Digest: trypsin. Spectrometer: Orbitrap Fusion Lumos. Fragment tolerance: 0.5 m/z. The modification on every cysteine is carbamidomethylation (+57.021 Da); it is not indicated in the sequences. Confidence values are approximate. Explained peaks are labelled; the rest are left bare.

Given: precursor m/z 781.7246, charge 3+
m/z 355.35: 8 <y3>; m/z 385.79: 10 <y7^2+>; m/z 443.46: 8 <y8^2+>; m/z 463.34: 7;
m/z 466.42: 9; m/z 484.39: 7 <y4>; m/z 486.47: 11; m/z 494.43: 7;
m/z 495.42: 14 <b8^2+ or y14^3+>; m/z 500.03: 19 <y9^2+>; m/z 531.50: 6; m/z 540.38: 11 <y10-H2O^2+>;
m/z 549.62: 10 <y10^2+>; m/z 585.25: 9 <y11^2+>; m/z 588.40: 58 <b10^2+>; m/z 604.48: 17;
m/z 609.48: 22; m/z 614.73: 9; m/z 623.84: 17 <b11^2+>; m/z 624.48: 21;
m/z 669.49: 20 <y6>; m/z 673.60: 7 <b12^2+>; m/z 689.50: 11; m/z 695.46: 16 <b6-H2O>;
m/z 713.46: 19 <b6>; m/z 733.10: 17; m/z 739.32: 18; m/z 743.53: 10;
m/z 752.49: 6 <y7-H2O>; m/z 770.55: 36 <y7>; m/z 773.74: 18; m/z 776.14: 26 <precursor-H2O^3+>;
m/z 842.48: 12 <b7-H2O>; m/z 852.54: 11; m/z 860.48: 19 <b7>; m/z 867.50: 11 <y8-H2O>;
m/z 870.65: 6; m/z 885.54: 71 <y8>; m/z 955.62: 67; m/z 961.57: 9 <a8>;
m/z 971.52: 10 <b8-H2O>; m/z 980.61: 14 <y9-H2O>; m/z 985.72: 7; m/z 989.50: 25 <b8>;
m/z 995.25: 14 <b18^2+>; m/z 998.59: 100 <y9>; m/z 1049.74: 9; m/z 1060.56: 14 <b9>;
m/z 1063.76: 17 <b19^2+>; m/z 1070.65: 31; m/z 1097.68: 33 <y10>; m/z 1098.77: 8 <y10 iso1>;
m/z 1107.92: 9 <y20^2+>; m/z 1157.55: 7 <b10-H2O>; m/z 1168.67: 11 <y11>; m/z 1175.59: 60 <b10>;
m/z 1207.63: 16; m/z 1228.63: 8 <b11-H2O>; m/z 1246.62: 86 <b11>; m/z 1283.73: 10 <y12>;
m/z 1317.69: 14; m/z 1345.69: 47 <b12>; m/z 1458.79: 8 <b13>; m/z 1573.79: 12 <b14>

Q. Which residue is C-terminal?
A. It is lysine (K).

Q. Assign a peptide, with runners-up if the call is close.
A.
- EGQRLEFEADAVLDTGKEHAK, probability 0.99

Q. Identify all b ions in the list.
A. b6, b7, b8, b9, b10, b11, b12, b13, b14, b18 and b19.